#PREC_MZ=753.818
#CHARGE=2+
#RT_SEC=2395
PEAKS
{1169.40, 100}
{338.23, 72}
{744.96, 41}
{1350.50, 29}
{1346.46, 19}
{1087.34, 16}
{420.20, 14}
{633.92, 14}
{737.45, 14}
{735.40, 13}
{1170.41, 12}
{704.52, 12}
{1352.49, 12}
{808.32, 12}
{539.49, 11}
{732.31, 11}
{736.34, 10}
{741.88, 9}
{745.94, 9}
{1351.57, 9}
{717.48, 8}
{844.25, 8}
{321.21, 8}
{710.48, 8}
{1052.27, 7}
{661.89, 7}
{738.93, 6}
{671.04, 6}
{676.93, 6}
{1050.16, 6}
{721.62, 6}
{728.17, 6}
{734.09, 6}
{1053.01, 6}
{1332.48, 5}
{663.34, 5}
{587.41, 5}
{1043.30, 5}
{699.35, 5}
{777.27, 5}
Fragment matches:
- 321.21: y2-NH3
- 338.23: y2
- 420.20: b1
- 663.34: b3
- 744.96: p-H2O^2+
- 777.27: b4
- 844.25: y6
- 1087.34: y8
- 1169.40: b7
- 1170.41: b7 13C
- 1332.48: b8
Match: [TMTpro]-DNENQC[Methylthio]DYR (prob. 95%)
Modifications: a TMTpro tag on the N-terminus and methylthio (MMTS) blocking on C6; Bonds covered: 5 of 8; Protein: Shugoshin 2 (SGO2, Q562F6); Residues: 676-684

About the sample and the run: Material from Homo sapiens was analysed. The protein sample was treated with trypsin for digestion. Mass spectrometer: Orbitrap Fusion Lumos. Fragmentation method: CID. Fragment m/z values are accurate only to about 0.5.